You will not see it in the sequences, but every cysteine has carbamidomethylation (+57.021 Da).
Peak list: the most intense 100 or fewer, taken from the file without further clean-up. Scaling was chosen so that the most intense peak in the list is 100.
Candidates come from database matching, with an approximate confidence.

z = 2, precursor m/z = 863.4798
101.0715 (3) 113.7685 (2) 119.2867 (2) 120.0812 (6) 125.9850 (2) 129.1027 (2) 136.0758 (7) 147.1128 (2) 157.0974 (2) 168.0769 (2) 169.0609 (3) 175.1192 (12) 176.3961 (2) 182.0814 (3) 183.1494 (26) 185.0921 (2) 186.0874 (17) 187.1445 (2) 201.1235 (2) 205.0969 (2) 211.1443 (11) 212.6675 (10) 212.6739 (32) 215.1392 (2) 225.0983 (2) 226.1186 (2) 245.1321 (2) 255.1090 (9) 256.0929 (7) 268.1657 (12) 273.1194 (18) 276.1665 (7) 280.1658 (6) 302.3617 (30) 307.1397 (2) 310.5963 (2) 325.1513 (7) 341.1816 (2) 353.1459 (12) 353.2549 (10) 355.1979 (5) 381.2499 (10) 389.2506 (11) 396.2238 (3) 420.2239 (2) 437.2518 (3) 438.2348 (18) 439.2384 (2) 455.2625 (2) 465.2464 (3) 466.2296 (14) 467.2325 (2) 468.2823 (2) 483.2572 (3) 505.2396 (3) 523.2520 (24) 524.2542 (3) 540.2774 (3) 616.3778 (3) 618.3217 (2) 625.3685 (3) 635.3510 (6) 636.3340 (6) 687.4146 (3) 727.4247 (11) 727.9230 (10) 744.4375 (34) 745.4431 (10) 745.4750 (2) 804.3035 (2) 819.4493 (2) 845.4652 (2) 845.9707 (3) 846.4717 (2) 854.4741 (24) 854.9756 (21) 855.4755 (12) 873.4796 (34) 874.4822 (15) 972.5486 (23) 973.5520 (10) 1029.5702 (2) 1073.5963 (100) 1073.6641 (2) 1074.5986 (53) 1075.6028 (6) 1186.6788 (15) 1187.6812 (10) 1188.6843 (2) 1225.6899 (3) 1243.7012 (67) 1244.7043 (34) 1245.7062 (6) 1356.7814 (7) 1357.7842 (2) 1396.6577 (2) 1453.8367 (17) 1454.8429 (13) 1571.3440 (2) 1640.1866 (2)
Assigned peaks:
175.1192,y1
276.1665,y2
389.2506,y3
616.3778,y5
687.4146,y6
744.4375,y7
873.4796,y8
972.5486,y9
1073.5963,y10
1186.6788,y11
1243.7012,y12
1356.7814,y13
1453.8367,y14
727.4247,y14++
186.0874,b2
273.1194,b3
483.2572,b5
540.2774,b6
1225.6899,y12-H2O
168.0769,b2-H2O
169.0609,b2-NH3
255.1090,b3-H2O
256.0929,b3-NH3
353.1459,b4-NH3
465.2464,b5-H2O
466.2296,b5-NH3
523.2520,b6-NH3
635.3510,b7-H2O
636.3340,b7-NH3
101.0715,a1
455.2625,a5
854.4741,precursor-H2O++
157.0974,int SP-CO
183.1494,int PI-CO
185.0921,int SP
187.1445,int IT-CO
201.1235,int TV
211.1443,int PI
215.1392,int IT
268.1657,int PIG
355.1979,int GSPI
381.2499,int PIGI
467.2325,b5-NH3 13C
524.2542,b6-NH3 13C
727.9230,y14++ 13C
745.4431,y7 13C
854.9756,precursor-H2O++ 13C
855.4755,precursor-H2O++ 13C2
874.4822,y8 13C
973.5520,y9 13C
1074.5986,y10 13C
1075.6028,y10 13C2
1187.6812,y11 13C
1188.6843,y11 13C2
1244.7043,y12 13C
1245.7062,y12 13C2
1357.7842,y13 13C
1454.8429,y14 13C
Possible peptides: {"QGSPIGITVEGANILTR": 0.99}
PTMs: none
Theoretical neutral mass: 1724.9421 Da
Precursor mass error: +1.7 ppm
Share of listed intensity explained: 80%
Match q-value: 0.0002

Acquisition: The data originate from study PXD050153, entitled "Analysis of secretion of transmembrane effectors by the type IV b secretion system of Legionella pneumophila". The sample was sourced from Legionella pneumophila. Digestion was done with trypsin. Instrument and fragmentation method: Q Exactive, HCD.